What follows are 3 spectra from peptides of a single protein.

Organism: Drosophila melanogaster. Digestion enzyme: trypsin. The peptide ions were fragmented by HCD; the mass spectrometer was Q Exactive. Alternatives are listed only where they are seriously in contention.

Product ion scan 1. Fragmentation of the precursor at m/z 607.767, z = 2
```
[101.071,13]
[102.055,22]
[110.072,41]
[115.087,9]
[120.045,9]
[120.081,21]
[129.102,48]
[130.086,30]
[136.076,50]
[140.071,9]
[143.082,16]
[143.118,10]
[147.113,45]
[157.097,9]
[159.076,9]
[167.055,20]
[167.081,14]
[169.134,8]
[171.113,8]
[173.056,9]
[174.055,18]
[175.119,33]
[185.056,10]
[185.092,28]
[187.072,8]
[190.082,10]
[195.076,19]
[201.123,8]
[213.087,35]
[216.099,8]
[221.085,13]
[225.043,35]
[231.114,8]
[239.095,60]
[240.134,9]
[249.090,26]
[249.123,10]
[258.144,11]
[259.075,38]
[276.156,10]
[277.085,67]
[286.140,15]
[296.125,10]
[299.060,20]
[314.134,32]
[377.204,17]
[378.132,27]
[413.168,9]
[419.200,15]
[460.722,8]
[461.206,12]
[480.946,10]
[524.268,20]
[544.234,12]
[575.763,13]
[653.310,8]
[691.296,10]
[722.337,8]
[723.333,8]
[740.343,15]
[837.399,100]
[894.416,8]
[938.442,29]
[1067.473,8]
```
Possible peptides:
1. M[Oxidation]ETPSEFTEK | 99%
Assigned peaks: immonium E 102.06 | immonium F 120.08 | y1-H2O 129.10 | y1-NH3 130.09 | y1 147.11 | PS-CO internal 157.10 | PS-H2O internal 167.08 | PS internal 185.09 | b2-CH4SO 213.09 | FT-H2O internal 231.11 | a2 249.09 | FT internal 249.12 | y2-H2O 258.14 | b2-H2O 259.08 | y2 276.16 | b2 277.09 | TPS internal 286.14 | b3-CH4SO 314.13 | y3 377.20 | b3 378.13 | y7²⁺ 419.20 | y8-H2O²⁺ 460.72 | y8-NH3²⁺ 461.21 | y4 524.27 | precursor-CH4SO²⁺ 575.76 | y5 653.31 | PSEFTE internal 691.30 | y6-H2O 722.34 | y6 740.34 | y7 837.40 | y8 938.44 | y9 1067.47

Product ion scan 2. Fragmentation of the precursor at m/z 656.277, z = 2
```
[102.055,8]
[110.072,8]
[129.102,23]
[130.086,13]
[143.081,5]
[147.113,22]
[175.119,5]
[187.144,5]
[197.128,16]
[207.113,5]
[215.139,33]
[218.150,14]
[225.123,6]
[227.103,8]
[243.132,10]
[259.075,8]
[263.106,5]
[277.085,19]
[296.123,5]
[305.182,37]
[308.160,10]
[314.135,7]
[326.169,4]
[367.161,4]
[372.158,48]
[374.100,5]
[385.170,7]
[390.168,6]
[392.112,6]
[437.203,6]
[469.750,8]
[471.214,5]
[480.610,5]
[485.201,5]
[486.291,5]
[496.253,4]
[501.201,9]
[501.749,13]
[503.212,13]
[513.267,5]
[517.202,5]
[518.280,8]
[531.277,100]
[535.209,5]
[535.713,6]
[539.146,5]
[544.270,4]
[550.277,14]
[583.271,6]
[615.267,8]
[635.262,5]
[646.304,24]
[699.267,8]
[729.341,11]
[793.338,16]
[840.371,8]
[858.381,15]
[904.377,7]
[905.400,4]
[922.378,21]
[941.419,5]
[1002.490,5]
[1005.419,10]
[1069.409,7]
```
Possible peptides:
1. ELM[Oxidation]EM[Oxidation]DPESAK | 99%
Assigned peaks: a1 102.06 | y1-H2O 129.10 | y1-NH3 130.09 | y1 147.11 | a2 215.14 | y2 218.15 | b2-H2O 225.12 | PE internal 227.10 | b2 243.13 | M[Oxidation]E-H2O internal 259.08 | M[Oxidation]E internal 277.09 | PES-H2O internal 296.12 | y3 305.18 | PES internal 314.14 | b3-CH4SO 326.17 | b3-H2O 372.16 | EM[Oxidation]D-H2O internal 374.10 | PESA internal 385.17 | b3 390.17 | EM[Oxidation]D internal 392.11 | b4-H2O 501.20 | y9-CH4SO²⁺ 503.21 | y5-H2O 513.27 | y5 531.28 | y9²⁺ 535.21 | y9²⁺ 13C 535.71 | M[Oxidation]EM[Oxidation]D internal 539.15 | y6 646.30 | y7-CH4SO 729.34 | y7 793.34 | y8-CH4SO 858.38 | y8-H2O 904.38 | y8 922.38 | y9-CH4SO 1005.42 | y9 1069.41

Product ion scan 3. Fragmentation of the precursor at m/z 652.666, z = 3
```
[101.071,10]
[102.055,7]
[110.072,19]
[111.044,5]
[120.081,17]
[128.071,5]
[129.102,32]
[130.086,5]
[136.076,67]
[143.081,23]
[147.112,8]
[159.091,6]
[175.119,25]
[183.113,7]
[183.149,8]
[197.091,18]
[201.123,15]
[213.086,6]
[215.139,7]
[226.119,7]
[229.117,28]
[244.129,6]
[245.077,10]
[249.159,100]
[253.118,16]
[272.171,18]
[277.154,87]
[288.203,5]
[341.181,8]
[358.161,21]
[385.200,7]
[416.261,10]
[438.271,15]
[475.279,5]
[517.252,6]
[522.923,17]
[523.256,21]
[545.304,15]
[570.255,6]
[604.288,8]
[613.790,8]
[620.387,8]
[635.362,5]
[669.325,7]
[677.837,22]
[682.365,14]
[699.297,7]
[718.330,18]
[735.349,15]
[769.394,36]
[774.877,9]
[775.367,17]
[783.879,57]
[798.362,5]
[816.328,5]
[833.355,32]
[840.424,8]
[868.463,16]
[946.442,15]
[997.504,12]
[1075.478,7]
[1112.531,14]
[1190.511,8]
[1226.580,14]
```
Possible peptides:
1. YLIPDKNDEVSHEQLR | 99%
Assigned peaks: immonium Q 101.07 | immonium E 102.06 | immonium H 110.07 | immonium Y 136.08 | y1 175.12 | EV-CO internal 201.12 | PD internal 213.09 | EV internal 229.12 | DK internal 244.13 | DE internal 245.08 | a2 249.16 | b2 277.15 | y2 288.20 | PDK internal 341.18 | y6²⁺ 385.20 | y3 416.26 | y13³⁺ 522.92 | y13³⁺ 13C 523.26 | y4 545.30 | PDKND internal 570.26 | y10²⁺ 613.79 | y11-NH3²⁺ 669.33 | y11²⁺ 677.84 | y5 682.37 | PDKNDE internal 699.30 | y12²⁺ 735.35 | y6 769.39 | y13-H2O²⁺ 774.88 | y13-NH3²⁺ 775.37 | y13²⁺ 783.88 | y14²⁺ 840.42 | y7 868.46 | y8 997.50 | y9 1112.53 | y10 1226.58

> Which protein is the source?
LD46502p (qkr58E-3, Q95TJ8).

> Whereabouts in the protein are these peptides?
METPSEFTEK (4-13), YLIPDKNDEVSHEQLR (181-196), ELMEMDPESAK (197-207).

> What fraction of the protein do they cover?
12% (37 of 320 residues).